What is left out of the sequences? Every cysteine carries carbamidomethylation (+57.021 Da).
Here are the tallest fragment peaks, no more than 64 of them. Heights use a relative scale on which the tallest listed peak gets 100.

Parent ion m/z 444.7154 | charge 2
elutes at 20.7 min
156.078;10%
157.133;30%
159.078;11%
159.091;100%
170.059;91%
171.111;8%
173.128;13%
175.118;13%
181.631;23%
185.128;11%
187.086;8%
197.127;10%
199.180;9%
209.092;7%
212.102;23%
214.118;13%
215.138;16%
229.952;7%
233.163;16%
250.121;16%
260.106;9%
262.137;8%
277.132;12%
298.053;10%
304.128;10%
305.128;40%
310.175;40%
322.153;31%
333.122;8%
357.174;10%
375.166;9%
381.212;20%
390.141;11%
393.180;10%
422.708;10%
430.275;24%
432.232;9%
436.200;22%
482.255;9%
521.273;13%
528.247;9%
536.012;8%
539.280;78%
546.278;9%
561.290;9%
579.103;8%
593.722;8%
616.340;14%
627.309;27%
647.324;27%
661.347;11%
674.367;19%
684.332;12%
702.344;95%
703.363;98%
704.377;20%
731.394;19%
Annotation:
mz,ion
310.175,y2 +YK
381.212,y3 +A
482.255,y4 +T
539.280,y5 +G
702.344,y6 +Y
521.273,y5-H2O
684.332,y6-H2O
322.153,a2
436.200,prec-NH3++
159.091,imm(W)
Sequence: WYGTAYK [secure]
Molecular formula: C44H57N9O11; Precursor mass error: -1.7 ppm; Bonds covered: 5 of 6; Species: Saccharomyces cerevisiae; Observed mass: 887.416 Da; Order taken from the database: Y6-K7

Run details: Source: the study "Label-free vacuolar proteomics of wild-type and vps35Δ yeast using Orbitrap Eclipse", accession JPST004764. Sample source (organism): Saccharomyces cerevisiae. Experimental condition: strain: BY4741; material: isolated vacuoles; genotype: vps35 deletion; time: stationary phase. Peptides were produced with trypsin as the protease. Instrument used: Orbitrap Eclipse. Fragmentation used: HCD.